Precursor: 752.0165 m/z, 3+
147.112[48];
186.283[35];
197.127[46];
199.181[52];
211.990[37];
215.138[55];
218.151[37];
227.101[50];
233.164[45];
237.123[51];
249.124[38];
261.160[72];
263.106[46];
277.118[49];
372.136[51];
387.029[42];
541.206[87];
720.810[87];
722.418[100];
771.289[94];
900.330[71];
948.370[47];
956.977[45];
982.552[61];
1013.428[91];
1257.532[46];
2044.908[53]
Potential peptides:
1. FSQLFQTLFELETETC[+119.0041]AK 40%
Measured neutral mass: 2253.028 Da
Explained peaks: 147.112 (y1), 218.151 (y2), 541.206 (y4), 771.289 (y6), 900.330 (y7), 1013.428 (y8)

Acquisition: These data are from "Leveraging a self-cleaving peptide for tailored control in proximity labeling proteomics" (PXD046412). Taxonomy: Homo sapiens. The sample: material: cells; extract: streptavidin pull-down of biotinylated proteins. Proteolytic enzyme: trypsin. Mass spectrometer used: Q Exactive HF. Charge deconvolution was applied to those fragments whose charge was readable.